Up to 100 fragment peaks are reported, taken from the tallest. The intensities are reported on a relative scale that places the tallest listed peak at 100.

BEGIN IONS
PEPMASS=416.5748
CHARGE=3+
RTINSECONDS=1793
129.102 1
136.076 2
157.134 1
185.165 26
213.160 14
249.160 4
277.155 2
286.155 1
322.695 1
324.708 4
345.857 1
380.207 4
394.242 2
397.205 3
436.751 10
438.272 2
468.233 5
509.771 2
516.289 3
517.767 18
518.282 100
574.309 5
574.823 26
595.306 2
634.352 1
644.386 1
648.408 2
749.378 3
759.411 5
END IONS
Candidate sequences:
1. VLYLDKNNLR | 0.99
Mods: none | Formula: C56H94N16O16 | Monoisotopic mass: 1246.7034 Da | Share of listed intensity explained: 79% | Observed mass: 1246.703 Da | Stretches of unproven order: N7-R10
Labelled peaks: 516.289 (y4) | 644.386 (y5) | 322.695 (y5++) | 759.411 (y6) | 380.207 (y6++) | 436.751 (y7++) | 518.282 (y8++) | 345.857 (y8+++) | 574.823 (y9++) | 213.160 (b2) | 509.771 (y8-NH3++) | 185.165 (a2) | 249.160 (internal LY-CO) | 277.155 (internal LY) | 136.076 (imm. Y)

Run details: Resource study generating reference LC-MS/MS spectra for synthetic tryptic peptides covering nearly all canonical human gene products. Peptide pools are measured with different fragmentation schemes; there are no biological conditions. Conditions of this sample: run type: standard. The spectra were recorded with HCD fragmentation. Sample: chemically synthesised peptides.